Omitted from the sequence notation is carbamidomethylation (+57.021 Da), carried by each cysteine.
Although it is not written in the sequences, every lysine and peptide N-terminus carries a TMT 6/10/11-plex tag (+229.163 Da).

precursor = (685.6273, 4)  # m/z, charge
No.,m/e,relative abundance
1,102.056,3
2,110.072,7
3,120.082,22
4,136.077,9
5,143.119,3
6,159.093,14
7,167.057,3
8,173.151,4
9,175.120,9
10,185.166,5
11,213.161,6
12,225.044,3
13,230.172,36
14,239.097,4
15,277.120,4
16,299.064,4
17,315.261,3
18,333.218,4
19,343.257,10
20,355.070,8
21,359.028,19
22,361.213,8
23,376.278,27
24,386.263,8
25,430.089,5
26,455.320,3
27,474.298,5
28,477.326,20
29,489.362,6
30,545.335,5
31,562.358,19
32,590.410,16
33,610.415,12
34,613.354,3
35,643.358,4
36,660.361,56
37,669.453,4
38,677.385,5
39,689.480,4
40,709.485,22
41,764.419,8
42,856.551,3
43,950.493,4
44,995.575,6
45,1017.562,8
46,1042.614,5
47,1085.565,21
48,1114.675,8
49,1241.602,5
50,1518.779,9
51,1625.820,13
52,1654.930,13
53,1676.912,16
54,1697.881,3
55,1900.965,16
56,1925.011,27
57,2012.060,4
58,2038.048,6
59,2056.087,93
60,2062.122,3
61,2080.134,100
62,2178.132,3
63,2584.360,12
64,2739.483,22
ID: MLADPKPASLGDIWSDWK plus a sodium ion in place of a proton (+21.982 Da), site not determined
Conf.: 90%
From protein: Hypothetical lipoprotein (H16_B2304, Q0JYT8) | Position in protein: 46-63 | Species: Cupriavidus necator
Identified fragments: 159.093 [W immonium], 230.172 [cleaved tag], 333.218 [a1+], 361.213 [b1+], 376.278 [y1+], 474.298 [b2+], 545.335 [b3+], 562.358 [y2+], 660.361 [b4+], 677.385 [y3+], 764.419 [y4+], 950.493 [y5+], 1114.675 [b6+], 1625.820 [y12+], 1676.912 [b12+], 2062.122 [y14-H2O+], 2080.134 [y14+], 2178.132 [b16+], 2739.483 [precursor+]

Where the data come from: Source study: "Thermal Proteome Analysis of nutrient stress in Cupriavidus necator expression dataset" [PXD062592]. The sample originates from Cupriavidus necator H16. Proteolysis was carried out with trypsin. Analysis was carried out on Q Exactive. Charge deconvolution was applied to those fragments whose charge was readable.